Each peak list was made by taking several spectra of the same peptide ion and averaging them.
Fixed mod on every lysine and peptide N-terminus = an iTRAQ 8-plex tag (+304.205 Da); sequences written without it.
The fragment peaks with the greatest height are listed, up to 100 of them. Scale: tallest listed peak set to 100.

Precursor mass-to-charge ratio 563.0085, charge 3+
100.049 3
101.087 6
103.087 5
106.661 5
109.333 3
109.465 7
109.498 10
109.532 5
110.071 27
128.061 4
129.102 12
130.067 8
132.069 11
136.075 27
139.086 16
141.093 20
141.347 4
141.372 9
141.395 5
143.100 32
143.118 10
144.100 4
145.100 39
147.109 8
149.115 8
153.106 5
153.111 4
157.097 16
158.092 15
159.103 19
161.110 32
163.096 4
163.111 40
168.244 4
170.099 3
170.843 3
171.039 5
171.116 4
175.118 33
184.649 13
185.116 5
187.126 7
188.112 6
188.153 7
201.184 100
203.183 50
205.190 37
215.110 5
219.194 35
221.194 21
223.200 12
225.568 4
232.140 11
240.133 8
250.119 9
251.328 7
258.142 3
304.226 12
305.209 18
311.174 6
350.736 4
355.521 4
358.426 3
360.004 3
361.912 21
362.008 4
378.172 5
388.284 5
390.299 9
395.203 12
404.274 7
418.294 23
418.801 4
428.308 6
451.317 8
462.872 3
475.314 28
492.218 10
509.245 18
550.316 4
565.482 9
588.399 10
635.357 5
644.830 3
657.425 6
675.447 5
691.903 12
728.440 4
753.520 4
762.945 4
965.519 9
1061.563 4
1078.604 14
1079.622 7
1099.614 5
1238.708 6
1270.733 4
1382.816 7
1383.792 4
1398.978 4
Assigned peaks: y1 at 175.12, y2 at 232.14, y3 at 395.20, y4 at 509.25, y7 at 1099.61, y7(2+) at 550.32, y9(2+) at 635.36, b1 at 418.29, b2 at 475.31, b3 at 588.40, b8(2+) at 728.44, y1-NH3 at 158.09, y2-NH3 at 215.11, y3-NH3 at 378.17, y4-NH3 at 492.22, b4-H2O at 657.43, a1 at 390.30, internal-GLS-H2O at 240.13, internal-GLS at 258.14, immonium Y at 136.08, cleaved tag at 305.21
Interpretation: LGLSAKNYGR
Probability correct: 99%
Next best: none found
Modifications: only the fixed ones; Chemical formula: C61[13C]14H127N21[15N]2O20; Calculated mass: 1686.0038 Da; From protein: Ribulose bisphosphate carboxylase large chain (rbcL, O03042); Protein positions: 178-187; Residues whose order the peaks leave open: S4-K6

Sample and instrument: This one is from Arabidopsis thaliana. The peptide ions were fragmented by HCD.